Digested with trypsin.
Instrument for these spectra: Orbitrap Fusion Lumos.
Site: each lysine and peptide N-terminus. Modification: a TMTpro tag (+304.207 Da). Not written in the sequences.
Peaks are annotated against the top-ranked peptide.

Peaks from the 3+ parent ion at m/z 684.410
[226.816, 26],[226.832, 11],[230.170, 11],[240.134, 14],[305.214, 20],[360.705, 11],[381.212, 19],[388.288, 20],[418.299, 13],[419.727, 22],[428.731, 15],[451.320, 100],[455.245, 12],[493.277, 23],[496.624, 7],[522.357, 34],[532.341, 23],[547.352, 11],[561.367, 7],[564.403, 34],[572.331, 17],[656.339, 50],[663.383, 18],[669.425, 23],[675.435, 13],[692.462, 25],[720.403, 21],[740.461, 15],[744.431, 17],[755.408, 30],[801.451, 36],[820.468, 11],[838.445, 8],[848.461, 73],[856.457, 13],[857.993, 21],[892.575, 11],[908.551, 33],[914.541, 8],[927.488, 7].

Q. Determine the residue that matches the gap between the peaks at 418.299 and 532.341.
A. The match is asparagine (N): gap 114.042, residue mass 114.043.

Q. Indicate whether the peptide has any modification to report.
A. The answer is no.

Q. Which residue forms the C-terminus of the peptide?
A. Lysine, symbol K.

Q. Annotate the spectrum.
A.
m/z 451.32: y1 +K
m/z 564.40: y2 +L
m/z 692.46: y3 +Q
m/z 892.58: y5 +SI
m/z 418.30: b1 +L
m/z 532.34: b2 +N
m/z 663.38: b3 +M
m/z 720.40: b4 +G
m/z 848.46: b5 +Q
m/z 675.44: y3-NH3
m/z 820.47: a5
m/z 305.21: cleaved tag

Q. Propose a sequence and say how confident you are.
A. LNMGQPTLSIQLK (prob. 99%)

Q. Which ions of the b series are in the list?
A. b1, b2, b3, b4 and b5.

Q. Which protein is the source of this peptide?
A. LysR family transcriptional regulator (B9G79_03975, A0A1Z3N5N8), residues 36 to 48.

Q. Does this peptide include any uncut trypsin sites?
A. No.

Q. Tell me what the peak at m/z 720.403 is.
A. That peak, m/z 720.403, is b4: the first 4 residues (LNMG), charge 1+.